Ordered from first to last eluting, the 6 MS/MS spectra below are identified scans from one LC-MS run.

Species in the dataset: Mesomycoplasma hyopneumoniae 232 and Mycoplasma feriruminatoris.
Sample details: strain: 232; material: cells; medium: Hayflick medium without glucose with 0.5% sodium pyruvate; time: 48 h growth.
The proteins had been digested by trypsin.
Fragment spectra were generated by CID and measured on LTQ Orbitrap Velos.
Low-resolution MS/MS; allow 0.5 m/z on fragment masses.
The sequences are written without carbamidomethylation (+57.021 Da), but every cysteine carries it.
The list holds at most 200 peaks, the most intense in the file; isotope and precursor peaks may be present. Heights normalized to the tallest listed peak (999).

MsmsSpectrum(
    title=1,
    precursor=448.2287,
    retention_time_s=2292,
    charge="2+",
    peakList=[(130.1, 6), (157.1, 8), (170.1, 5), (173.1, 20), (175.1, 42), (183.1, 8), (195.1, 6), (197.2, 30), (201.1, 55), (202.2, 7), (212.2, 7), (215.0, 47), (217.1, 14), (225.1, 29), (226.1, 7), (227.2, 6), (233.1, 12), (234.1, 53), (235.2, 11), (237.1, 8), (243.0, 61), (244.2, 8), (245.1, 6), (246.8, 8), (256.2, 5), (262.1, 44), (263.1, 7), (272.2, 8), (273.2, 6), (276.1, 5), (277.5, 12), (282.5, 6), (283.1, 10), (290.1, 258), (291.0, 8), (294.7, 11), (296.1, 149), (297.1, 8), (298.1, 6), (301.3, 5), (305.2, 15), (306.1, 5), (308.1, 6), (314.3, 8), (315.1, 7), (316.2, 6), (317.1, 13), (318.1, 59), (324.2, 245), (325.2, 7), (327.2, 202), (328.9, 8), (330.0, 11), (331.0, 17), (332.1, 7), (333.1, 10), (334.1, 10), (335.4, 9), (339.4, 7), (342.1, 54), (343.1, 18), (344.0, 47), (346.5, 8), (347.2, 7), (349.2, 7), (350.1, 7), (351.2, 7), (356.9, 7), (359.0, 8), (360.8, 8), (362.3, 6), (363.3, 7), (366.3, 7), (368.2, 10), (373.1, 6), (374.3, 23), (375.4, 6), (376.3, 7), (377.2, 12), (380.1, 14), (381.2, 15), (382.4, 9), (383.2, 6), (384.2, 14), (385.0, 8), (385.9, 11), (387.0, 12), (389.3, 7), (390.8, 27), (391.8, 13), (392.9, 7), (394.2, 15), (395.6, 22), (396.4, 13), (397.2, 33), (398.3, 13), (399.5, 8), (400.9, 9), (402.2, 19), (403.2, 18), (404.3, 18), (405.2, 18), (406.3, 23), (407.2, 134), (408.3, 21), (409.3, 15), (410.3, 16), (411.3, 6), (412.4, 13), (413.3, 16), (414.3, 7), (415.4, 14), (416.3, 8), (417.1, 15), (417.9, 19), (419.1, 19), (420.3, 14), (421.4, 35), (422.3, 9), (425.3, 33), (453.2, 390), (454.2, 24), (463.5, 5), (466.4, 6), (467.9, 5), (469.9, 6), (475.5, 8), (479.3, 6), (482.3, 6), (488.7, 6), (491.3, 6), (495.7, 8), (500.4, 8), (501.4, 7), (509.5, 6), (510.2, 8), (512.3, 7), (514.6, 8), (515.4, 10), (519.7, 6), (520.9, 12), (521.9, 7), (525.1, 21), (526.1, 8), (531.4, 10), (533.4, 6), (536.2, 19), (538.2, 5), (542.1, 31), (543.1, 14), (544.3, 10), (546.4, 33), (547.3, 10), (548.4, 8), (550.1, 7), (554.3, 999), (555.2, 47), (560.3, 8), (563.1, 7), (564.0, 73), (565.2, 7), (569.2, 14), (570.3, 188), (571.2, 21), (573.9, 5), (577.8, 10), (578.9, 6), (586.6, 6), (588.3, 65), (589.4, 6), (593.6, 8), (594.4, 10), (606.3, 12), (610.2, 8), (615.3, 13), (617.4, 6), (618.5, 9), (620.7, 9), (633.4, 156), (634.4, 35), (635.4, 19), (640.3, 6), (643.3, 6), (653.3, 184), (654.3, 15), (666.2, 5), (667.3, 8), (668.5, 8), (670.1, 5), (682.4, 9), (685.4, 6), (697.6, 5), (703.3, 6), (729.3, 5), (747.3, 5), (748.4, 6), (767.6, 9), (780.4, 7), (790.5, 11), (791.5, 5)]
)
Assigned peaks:
m/z 175.1: y(1)
m/z 290.1: y(2)
m/z 453.2: y(3)
m/z 554.3: y(4)
m/z 653.3: y(5)
m/z 327.2: y(5) 2+
m/z 243.0: b(2)
m/z 342.1: b(3)
m/z 225.1: b(2)-H2O
m/z 324.2: b(3)-H2O
m/z 425.3: b(4)-H2O
m/z 588.3: b(5)-H2O
m/z 215.0: a(2)
m/z 454.2: y(3) M+1
m/z 555.2: y(4) M+1
m/z 589.4: b(5)-H2O M+1
m/z 654.3: y(5) M+1
Interpretation: ELVTYDR, confident
PTMs: none
Source protein: NADH oxidase (NOxase) (nox, Q601A3)
Protein positions: 27-33
Protein's organism: Mesomycoplasma hyopneumoniae
Precursor neutral mass: 894.443 Da
Order not fixed by the main ion series: E1-L2

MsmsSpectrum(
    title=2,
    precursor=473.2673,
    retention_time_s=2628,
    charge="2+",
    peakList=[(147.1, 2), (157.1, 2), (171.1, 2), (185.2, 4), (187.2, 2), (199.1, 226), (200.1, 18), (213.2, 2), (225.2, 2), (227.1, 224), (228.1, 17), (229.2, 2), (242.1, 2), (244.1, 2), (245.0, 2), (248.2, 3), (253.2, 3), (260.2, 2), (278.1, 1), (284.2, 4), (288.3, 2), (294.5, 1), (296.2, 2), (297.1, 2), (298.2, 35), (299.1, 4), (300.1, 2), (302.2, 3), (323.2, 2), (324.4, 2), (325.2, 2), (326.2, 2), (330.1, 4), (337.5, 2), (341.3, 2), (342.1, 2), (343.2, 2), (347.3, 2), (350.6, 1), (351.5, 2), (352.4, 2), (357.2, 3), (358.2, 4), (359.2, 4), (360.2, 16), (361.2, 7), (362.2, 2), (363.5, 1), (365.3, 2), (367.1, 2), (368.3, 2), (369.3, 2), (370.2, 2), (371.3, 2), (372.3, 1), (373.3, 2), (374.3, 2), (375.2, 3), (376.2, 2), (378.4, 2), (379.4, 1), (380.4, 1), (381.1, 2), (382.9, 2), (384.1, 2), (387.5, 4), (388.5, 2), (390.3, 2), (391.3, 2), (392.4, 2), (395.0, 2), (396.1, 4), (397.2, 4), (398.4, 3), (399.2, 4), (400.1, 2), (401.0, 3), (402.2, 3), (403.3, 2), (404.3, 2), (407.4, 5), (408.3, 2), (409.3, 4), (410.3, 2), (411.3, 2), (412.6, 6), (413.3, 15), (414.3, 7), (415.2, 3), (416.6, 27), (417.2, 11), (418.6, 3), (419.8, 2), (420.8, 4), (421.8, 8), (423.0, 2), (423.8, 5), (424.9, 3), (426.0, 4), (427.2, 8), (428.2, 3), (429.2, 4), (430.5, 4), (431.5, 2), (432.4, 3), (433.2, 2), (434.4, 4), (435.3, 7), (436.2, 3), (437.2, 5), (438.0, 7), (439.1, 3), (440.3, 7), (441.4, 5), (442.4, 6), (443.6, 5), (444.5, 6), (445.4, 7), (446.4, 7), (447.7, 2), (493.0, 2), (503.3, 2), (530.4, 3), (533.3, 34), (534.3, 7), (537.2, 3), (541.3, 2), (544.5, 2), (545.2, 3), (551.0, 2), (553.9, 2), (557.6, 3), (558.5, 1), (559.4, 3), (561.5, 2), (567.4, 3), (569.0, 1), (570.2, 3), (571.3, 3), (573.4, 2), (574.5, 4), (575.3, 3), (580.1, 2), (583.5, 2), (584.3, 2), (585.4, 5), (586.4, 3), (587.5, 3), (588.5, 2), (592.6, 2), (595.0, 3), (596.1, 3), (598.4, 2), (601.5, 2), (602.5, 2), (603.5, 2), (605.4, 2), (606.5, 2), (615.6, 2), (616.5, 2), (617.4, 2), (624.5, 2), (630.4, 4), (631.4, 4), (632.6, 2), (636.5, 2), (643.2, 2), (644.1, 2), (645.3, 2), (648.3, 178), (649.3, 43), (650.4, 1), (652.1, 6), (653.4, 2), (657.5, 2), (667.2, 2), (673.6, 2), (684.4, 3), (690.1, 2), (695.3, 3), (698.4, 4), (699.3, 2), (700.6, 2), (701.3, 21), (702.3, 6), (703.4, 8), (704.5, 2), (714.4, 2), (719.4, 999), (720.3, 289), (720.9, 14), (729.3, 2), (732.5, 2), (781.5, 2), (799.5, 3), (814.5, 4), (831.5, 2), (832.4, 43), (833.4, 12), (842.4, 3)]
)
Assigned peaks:
m/z 533.3: y(5)
m/z 648.3: y(6)
m/z 719.4: y(7)
m/z 832.4: y(8)
m/z 416.6: y(8) 2+
m/z 227.1: b(2)
m/z 298.2: b(3)
m/z 701.3: y(7)-H2O
m/z 199.1: a(2)
m/z 534.3: y(5) M+1
m/z 649.3: y(6) M+1
m/z 702.3: y(7)-H2O M+1
m/z 720.3: y(7) M+1
m/z 833.4: y(8) M+1
Interpretation: LLAN[Deamidated]GDLTK, confident
PTMs: deamidation on N4
Source protein: Large ribosomal subunit protein uL15 (rplO, Q601J6)
Protein positions: 112-120
Protein's organism: Mesomycoplasma hyopneumoniae
Precursor neutral mass: 944.520 Da
Order not fixed by the main ion series: G5-K9

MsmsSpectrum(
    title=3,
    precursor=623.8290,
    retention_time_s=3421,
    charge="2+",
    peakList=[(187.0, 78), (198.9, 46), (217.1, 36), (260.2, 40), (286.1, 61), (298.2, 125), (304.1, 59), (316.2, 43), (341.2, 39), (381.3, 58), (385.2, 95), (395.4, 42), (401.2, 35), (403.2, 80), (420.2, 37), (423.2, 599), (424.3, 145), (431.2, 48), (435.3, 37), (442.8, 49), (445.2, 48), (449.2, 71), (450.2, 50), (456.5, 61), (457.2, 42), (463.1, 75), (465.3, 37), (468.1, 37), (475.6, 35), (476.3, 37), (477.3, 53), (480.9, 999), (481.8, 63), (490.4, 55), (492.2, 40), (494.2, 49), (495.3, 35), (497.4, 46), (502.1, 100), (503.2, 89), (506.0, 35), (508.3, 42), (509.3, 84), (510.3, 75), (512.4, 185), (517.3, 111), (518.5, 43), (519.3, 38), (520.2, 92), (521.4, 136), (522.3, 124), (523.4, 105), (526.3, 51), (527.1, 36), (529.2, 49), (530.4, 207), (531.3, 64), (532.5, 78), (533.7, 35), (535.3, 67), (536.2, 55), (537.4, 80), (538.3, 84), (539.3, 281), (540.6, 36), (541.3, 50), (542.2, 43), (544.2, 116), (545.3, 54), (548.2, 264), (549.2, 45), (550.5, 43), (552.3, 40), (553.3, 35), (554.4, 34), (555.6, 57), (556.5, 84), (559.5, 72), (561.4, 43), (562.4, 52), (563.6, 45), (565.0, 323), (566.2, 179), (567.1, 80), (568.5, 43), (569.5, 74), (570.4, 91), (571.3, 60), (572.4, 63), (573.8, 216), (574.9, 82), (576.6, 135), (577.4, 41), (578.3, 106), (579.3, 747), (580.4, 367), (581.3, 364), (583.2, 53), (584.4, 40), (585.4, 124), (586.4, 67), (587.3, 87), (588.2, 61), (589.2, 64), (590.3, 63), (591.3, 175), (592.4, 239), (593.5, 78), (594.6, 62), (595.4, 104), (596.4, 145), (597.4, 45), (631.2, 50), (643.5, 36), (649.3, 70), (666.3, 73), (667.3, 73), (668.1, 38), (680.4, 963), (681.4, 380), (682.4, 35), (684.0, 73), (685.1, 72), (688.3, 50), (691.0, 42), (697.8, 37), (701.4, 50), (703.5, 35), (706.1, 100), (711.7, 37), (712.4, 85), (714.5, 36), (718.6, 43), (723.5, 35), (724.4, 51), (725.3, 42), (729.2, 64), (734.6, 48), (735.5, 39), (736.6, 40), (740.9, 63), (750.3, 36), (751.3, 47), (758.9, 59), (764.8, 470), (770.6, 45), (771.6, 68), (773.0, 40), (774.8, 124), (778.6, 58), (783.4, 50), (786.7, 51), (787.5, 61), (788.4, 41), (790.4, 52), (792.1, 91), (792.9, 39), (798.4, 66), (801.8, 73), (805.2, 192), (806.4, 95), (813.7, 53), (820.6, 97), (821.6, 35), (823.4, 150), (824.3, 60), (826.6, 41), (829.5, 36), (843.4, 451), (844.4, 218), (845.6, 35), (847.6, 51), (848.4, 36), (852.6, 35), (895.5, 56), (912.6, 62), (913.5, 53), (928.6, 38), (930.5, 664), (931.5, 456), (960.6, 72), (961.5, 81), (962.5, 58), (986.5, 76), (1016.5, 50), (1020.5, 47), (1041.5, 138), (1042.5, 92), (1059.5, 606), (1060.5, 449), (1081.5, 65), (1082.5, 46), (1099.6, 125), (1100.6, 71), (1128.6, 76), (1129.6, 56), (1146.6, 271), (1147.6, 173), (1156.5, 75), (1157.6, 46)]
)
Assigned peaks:
m/z 260.2: y(2)
m/z 423.2: y(3)
m/z 522.3: y(4)
m/z 579.3: y(5)
m/z 680.4: y(6)
m/z 843.4: y(7)
m/z 930.5: y(8)
m/z 1059.5: y(9)
m/z 530.4: y(9) 2+
m/z 1146.6: y(10)
m/z 573.8: y(10) 2+
m/z 187.0: b(2)
m/z 316.2: b(3)
m/z 403.2: b(4)
m/z 667.3: b(6)
m/z 724.4: b(7)
m/z 823.4: b(8)
m/z 986.5: b(9)
m/z 1099.6: b(10)
m/z 1041.5: y(9)-H2O
m/z 1128.6: y(10)-H2O
m/z 298.2: b(3)-H2O
m/z 385.2: b(4)-H2O
m/z 548.2: b(5)-H2O
m/z 649.3: b(6)-H2O
m/z 1081.5: b(10)-H2O
m/z 538.3: a(5)
m/z 424.3: y(3) M+1
m/z 549.2: b(5)-H2O M+1
m/z 580.4: y(5) M+1
m/z 668.1: b(6) M+1
m/z 681.4: y(6) M+1
m/z 824.3: b(8) M+1
m/z 844.4: y(7) M+1
m/z 931.5: y(8) M+1
m/z 1042.5: y(9)-H2O M+1
m/z 1060.5: y(9) M+1
m/z 1082.5: b(10)-H2O M+1
m/z 1100.6: b(10) M+1
m/z 1147.6: y(10) M+1
Interpretation: VSESYTGVYLK selected as M+1, fairly confident
PTMs: none
Source protein: UvrABC system protein A (uvrA, Q601B4)
Protein positions: 931-941
Protein's organism: Mesomycoplasma hyopneumoniae
Precursor neutral mass: 1245.643 Da (M+1 peak)
Order not fixed by the main ion series: none

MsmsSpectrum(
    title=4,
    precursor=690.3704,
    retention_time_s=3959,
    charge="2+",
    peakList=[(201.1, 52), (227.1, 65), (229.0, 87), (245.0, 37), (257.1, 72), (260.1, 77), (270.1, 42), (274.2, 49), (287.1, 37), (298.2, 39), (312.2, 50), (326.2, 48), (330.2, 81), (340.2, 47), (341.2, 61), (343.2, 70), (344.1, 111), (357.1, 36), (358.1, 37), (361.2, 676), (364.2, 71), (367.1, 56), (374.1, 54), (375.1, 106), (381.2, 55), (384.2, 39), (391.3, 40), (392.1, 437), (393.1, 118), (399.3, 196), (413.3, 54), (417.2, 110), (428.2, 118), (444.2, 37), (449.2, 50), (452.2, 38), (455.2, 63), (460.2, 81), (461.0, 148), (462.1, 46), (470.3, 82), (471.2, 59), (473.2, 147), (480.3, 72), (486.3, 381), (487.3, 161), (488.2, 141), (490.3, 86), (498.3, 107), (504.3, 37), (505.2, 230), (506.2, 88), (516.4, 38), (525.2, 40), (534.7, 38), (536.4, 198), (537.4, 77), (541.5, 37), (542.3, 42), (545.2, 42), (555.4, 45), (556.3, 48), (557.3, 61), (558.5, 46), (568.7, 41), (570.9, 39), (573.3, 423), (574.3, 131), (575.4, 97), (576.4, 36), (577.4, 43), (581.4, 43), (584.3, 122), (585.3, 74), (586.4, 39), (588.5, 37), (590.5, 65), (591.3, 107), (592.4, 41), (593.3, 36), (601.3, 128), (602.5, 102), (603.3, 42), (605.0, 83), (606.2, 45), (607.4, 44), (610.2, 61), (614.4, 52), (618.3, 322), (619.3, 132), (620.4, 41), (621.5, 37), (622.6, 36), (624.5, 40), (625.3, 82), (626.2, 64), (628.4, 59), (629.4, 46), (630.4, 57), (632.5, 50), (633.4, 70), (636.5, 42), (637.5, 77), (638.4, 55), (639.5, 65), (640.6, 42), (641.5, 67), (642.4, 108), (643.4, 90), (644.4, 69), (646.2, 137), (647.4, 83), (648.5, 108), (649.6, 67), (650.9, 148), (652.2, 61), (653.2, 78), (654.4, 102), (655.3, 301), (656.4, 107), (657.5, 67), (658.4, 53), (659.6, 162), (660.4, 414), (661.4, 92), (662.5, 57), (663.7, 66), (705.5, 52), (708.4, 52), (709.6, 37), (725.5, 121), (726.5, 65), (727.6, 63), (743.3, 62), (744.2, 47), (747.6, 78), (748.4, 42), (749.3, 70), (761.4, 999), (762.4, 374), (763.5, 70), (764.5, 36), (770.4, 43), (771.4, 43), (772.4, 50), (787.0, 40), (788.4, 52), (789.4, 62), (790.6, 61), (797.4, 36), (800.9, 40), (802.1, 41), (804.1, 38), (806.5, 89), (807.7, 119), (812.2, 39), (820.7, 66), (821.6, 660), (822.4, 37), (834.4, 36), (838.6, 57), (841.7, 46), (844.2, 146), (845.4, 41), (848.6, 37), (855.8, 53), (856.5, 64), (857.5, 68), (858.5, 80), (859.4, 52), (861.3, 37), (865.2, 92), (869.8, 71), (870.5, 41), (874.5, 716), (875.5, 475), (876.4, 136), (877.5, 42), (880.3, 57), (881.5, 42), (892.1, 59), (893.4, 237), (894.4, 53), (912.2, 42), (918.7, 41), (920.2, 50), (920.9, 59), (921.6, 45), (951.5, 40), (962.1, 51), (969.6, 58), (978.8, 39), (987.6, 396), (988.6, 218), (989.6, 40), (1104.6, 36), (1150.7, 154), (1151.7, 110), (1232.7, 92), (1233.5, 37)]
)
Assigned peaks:
m/z 260.1: y(2)
m/z 486.3: y(4)
m/z 573.3: y(5)
m/z 761.4: y(7)
m/z 874.5: y(8)
m/z 987.6: y(9)
m/z 1150.7: y(10)
m/z 229.0: b(2)
m/z 392.1: b(3)
m/z 505.2: b(4)
m/z 618.3: b(5)
m/z 806.5: b(7)
m/z 893.4: b(8)
m/z 1232.7: b(11)
m/z 856.5: y(8)-H2O
m/z 857.5: y(8)-NH3
m/z 969.6: y(9)-H2O
m/z 374.1: b(3)-H2O
m/z 375.1: b(3)-NH3
m/z 601.3: b(5)-NH3
m/z 201.1: a(2)
m/z 393.1: b(3) M+1
m/z 487.3: y(4) M+1
m/z 506.2: b(4) M+1
m/z 574.3: y(5) M+1
m/z 619.3: b(5) M+1
m/z 762.4: y(7) M+1
m/z 875.5: y(8) M+1
m/z 894.4: b(8) M+1
m/z 988.6: y(9) M+1
m/z 1151.7: y(10) M+1
m/z 1233.5: b(11) M+1
Interpretation: NNYLLSTSPELK selected as M+1, confident
PTMs: none
Source protein: Uncharacterized protein (mhp468, Q600I7)
Protein positions: 320-331
Protein's organism: Mesomycoplasma hyopneumoniae
Precursor neutral mass: 1378.726 Da (M+1 peak)
Order not fixed by the main ion series: S6-T7, P9-E10

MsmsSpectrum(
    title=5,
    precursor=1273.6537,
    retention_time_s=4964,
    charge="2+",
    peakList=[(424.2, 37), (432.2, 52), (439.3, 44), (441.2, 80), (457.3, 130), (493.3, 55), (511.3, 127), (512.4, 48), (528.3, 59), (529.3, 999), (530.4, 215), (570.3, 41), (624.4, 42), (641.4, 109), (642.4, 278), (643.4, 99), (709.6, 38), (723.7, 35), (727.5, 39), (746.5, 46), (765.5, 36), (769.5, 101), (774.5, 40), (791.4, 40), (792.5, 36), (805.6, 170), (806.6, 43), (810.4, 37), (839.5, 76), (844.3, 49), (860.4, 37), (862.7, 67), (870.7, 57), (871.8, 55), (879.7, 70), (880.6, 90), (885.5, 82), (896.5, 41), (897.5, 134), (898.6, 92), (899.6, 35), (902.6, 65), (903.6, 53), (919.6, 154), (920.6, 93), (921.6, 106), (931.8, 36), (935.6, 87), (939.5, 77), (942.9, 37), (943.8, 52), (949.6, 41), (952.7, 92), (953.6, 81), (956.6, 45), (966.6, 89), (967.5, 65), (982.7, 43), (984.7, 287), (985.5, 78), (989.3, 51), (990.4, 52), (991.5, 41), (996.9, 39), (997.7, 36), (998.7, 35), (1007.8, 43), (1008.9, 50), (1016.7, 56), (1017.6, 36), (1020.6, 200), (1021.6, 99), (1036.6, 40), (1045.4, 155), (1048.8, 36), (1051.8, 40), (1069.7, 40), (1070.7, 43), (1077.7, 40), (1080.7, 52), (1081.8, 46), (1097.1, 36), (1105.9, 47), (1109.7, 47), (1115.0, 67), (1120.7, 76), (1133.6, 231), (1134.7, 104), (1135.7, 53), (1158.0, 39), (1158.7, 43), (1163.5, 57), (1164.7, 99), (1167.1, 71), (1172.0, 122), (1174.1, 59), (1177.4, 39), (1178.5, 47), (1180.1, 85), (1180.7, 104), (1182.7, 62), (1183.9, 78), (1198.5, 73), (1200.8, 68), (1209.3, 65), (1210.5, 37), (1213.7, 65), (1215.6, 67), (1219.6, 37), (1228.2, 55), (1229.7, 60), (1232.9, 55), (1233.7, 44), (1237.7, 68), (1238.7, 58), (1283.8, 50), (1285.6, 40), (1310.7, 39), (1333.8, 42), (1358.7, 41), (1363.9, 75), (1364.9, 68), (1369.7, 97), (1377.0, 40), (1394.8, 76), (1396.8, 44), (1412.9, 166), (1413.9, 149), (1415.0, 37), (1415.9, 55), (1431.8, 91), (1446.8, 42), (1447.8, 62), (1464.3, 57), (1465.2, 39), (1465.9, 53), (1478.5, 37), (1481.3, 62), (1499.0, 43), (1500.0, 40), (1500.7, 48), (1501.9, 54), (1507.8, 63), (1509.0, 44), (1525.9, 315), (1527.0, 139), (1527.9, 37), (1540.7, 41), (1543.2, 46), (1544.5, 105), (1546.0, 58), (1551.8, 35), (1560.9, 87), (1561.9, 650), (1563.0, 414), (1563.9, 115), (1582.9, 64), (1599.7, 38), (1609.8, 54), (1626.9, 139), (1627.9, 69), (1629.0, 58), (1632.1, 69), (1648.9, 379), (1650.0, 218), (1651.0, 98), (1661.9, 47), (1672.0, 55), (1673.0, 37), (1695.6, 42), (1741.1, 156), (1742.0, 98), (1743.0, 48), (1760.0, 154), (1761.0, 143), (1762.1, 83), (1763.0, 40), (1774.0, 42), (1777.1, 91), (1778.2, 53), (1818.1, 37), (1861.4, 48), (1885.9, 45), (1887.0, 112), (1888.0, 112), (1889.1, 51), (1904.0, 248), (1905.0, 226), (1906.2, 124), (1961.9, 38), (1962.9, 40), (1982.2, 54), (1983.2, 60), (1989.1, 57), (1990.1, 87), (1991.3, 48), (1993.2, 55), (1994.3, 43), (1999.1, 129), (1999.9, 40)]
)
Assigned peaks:
m/z 432.2: y(4)
m/z 529.3: y(5)
m/z 642.4: y(6)
m/z 805.6: y(7)
m/z 919.6: y(8)
m/z 1020.6: y(9)
m/z 1133.6: y(10)
m/z 1363.9: y(12)
m/z 1561.9: y(14)
m/z 1648.9: y(15)
m/z 1777.1: y(16)
m/z 1905.0: y(17)
m/z 1045.4: y(19) 2+
m/z 457.3: b(5)
m/z 641.4: b(7)
m/z 769.5: b(8)
m/z 897.5: b(9)
m/z 984.7: b(10)
m/z 1182.7: b(12)
m/z 1525.9: b(15)
m/z 1626.9: b(16)
m/z 1904.0: b(18)
m/z 952.7: b(18) 2+
m/z 902.6: y(8)-NH3
m/z 1446.8: y(13)-H2O
m/z 1447.8: y(13)-NH3
m/z 1760.0: y(16)-NH3
m/z 439.3: b(5)-H2O
m/z 880.6: b(9)-NH3
m/z 966.6: b(10)-H2O
m/z 1164.7: b(12)-H2O
m/z 1394.8: b(14)-H2O
m/z 1507.8: b(15)-H2O
m/z 1609.8: b(16)-NH3
m/z 1999.1: b(19)-H2O
m/z 956.6: a(10)
m/z 1887.0: y(17)-H2O or b(18)-NH3
m/z 530.4: y(5) M+1
m/z 643.4: y(6) M+1
m/z 806.6: y(7) M+1
m/z 898.6: b(9) M+1
m/z 920.6: y(8) M+1
m/z 985.5: b(10) M+1
m/z 1021.6: y(9) M+1
m/z 1134.7: y(10) M+1
m/z 1364.9: y(12) M+1
m/z 1509.0: b(15)-H2O M+1
m/z 1527.0: b(15) M+1
m/z 1563.0: y(14) M+1
m/z 1627.9: b(16) M+1
m/z 1650.0: y(15) M+1
m/z 1761.0: y(16)-NH3 M+1
m/z 1778.2: y(16) M+1
m/z 1906.2: y(17) M+1
Interpretation: KAEGAPSQQSPTTELTNYLPDLGK selected as M+1, confident
PTMs: none
Source protein: Protein p97 cilium adhesin (P97, Q601L9)
Protein positions: 1018-1041
Protein's organism: Mesomycoplasma hyopneumoniae
Precursor neutral mass: 2545.293 Da (M+1 peak)
Order not fixed by the main ion series: K1-A5, P6-S7, P11-T12, T13-E14, D21-K24

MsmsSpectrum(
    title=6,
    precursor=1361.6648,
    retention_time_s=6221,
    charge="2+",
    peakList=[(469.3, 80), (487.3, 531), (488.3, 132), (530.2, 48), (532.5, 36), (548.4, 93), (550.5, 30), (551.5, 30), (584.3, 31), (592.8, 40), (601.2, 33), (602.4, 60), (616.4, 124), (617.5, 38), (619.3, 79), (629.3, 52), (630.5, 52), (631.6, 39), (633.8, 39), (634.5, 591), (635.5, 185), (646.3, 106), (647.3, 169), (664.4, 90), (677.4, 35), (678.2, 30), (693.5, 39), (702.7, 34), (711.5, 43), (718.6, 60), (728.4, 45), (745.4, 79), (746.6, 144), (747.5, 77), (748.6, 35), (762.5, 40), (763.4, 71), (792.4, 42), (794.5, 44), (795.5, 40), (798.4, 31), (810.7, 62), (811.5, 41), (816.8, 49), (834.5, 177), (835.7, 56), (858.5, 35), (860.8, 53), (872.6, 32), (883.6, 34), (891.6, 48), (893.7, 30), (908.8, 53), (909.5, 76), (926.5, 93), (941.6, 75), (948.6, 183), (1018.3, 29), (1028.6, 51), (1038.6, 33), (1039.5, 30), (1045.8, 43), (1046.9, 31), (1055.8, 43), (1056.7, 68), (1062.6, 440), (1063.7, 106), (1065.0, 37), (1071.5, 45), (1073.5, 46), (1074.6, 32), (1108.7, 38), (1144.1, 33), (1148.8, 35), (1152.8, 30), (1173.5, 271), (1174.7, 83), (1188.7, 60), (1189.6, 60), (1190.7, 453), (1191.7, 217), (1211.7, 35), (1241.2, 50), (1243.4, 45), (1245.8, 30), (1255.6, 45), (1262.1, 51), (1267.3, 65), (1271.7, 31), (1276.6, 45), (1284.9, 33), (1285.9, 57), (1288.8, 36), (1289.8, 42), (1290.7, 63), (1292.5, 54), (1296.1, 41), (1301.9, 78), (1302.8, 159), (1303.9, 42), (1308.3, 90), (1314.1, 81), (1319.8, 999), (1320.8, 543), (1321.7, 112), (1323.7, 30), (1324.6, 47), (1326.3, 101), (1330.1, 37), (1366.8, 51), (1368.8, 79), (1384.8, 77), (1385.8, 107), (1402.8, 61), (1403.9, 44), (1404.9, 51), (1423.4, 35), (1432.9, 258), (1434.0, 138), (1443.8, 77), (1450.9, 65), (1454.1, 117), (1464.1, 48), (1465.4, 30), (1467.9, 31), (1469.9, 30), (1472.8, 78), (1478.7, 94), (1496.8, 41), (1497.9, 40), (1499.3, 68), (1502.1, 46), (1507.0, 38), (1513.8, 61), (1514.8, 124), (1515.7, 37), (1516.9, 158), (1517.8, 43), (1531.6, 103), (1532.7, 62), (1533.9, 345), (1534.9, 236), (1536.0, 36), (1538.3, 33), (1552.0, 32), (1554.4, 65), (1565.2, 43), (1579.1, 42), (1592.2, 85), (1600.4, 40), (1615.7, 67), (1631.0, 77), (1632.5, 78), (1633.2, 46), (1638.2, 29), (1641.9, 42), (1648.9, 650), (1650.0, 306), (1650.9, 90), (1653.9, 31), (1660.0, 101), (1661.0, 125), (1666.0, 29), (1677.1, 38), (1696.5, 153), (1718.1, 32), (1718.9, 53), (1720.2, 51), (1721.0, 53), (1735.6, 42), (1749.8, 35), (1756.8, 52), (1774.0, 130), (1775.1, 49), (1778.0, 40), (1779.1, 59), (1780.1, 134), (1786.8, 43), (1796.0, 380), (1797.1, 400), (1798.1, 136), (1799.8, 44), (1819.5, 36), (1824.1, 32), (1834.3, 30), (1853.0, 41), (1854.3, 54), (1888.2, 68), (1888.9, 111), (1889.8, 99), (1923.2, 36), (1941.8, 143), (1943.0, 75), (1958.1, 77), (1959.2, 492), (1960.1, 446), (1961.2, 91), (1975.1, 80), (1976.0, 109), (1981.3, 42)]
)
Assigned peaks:
m/z 487.3: y(5)
m/z 634.5: y(6)
m/z 834.5: y(8)
m/z 948.6: y(9)
m/z 1062.6: y(10)
m/z 1190.7: y(11)
m/z 1319.8: y(12)
m/z 1432.9: y(13)
m/z 1533.9: y(14)
m/z 1648.9: y(15)
m/z 1796.0: y(16)
m/z 1959.2: y(17)
m/z 664.4: b(6)
m/z 763.4: b(7)
m/z 926.5: b(8)
m/z 1073.5: b(9)
m/z 1402.8: b(12)
m/z 1774.0: b(15)
m/z 469.3: y(5)-H2O
m/z 616.4: y(6)-H2O
m/z 1302.8: y(12)-NH3
m/z 1516.9: y(14)-NH3
m/z 548.4: b(5)-NH3
m/z 646.3: b(6)-H2O
m/z 647.3: b(6)-NH3
m/z 745.4: b(7)-H2O
m/z 909.5: b(8)-NH3
m/z 1271.7: b(11)-H2O
m/z 1385.8: b(12)-NH3
m/z 1513.8: b(13)-H2O
m/z 1514.8: b(13)-NH3
m/z 1641.9: b(14)-H2O
m/z 488.3: y(5) M+1
m/z 635.5: y(6) M+1
m/z 835.7: y(8) M+1
m/z 1063.7: y(10) M+1
m/z 1074.6: b(9) M+1
m/z 1191.7: y(11) M+1
m/z 1303.9: y(12)-NH3 M+1
m/z 1320.8: y(12) M+1
m/z 1403.9: b(12) M+1
m/z 1434.0: y(13) M+1
m/z 1515.7: b(13)-NH3 M+1
m/z 1517.8: y(14)-NH3 M+1
m/z 1534.9: y(14) M+1
m/z 1650.0: y(15) M+1
m/z 1775.1: b(15) M+1
m/z 1797.1: y(16) M+1
m/z 1960.1: y(17) M+1
Interpretation: NSFSEVVYFDTLEQNNSIFPVGSK selected as M+1, confident
PTMs: none
Source protein: Transcriptional regulator (mhp101, Q601V0)
Protein positions: 208-231
Protein's organism: Mesomycoplasma hyopneumoniae
Precursor neutral mass: 2721.315 Da (M+1 peak)
Order not fixed by the main ion series: N1-V6, S17-I18, P20-K24